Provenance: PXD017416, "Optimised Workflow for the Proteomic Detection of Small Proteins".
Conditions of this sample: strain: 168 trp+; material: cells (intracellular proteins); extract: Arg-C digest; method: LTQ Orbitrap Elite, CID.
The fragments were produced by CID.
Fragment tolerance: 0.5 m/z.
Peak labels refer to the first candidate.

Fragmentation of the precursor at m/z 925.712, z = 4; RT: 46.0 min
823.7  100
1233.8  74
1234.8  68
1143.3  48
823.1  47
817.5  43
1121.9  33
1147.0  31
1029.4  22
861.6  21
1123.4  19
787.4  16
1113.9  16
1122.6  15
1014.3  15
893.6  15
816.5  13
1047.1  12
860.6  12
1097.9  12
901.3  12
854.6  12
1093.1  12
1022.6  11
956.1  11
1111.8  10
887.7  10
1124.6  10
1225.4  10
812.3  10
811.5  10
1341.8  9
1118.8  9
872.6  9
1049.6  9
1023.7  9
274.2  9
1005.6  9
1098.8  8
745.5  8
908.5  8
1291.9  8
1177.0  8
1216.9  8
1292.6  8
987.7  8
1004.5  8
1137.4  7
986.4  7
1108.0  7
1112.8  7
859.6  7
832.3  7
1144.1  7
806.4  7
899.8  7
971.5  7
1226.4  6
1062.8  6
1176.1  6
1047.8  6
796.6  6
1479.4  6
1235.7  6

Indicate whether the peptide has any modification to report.
No reportable modification.

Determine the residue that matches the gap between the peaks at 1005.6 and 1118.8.
A residue mass of 113.1, that of leucine or isoleucine (L/I), matches the observed gap of 113.2.

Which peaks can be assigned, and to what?
274.2 [y2 +VR]; 745.5 [y6]; 859.6 [y7 +N]; 1022.6 [y8 +Y]; 1123.4 [y9 +T]; 1341.8 [y11 +SM]; 796.6 [y13^2 +LH]; 832.3 [y14^2 +A]; 1014.3 [y17^2 +VQH]; 1049.6 [y18^2 +A]; 1093.1 [y19^2 +S]; 1121.9 [y20^2 +G]; 823.1 [y22^3 +PQ]; 1291.9 [y23^2 +D]; 861.6 [y23^3]; 1113.9 [y30^3]; 1147.0 [y31^3 +V]; 1005.6 [b9]; 1118.8 [b10 +L]; 1233.8 [b11 +D]; 1111.8 [b21^2]; 816.5 [b23^3 +HS]; 1143.3 [b31^3]; 1176.1 [b32^3 +V]; 987.7 [b9-18]; 1023.7 [y8 isotope]; 1234.8 [b11 isotope]

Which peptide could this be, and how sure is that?
VYVSLKESVLDPQGSAVQHALHSMTYNEVQDVR [very strong, 99%]

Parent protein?
Phosphoribosylformylglycinamidine synthase subunit PurS (purS, P12049), residues 6 to 38.

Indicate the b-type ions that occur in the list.
b9, b10, b11, b21, b23, b31 and b32.